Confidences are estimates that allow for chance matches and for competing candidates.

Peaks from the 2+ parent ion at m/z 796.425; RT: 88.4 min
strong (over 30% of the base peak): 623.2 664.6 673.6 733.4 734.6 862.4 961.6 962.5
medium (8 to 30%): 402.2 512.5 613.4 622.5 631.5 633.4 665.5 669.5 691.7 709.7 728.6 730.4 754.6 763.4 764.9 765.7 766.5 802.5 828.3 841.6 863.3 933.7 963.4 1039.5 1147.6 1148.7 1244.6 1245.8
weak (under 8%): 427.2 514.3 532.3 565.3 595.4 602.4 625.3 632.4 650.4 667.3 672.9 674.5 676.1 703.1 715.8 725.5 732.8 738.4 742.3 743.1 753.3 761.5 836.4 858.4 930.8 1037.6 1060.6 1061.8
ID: VFTPSVVEPSFGLGR
Conf.: possible, 50%
Could also be: VFTPSVVEPSFGIGR [possible, 50%]
The sequence fits with Ile and with Leu.
Observed mass: 1590.835 Da
Fragment matches (first sequence): 402.2 y4+, 733.4 y7+, 862.4 y8+, 961.6 y9+, 1060.6 y10+, 1147.6 y11+, 1244.6 y12+, 623.2 y12++, 673.6 y13++, 730.4 b7+, 565.3 y11-H2O++, 664.6 y13-H2O++, 427.2 b4-H2O+, 514.3 b5-H2O+, 613.4 b6-H2O+, 841.6 b8-H2O+, 863.3 y8+ isotope, 962.5 y9+ isotope, 1061.8 y10+ isotope, 1148.7 y11+ isotope, 1245.8 y12+ isotope

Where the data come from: Organisms in this study: Triticum aestivum and [Pennisetum] glaucum subsp. monodii. Conditions of this sample: extract: total protein, SDS-PAGE pre-fractionated, in-gel tryptic digest. Cleavage enzyme: trypsin. The mass spectrometer used was LTQ Orbitrap Elite, with CID as the fragmentation method. Fragment tolerance: 0.5 m/z.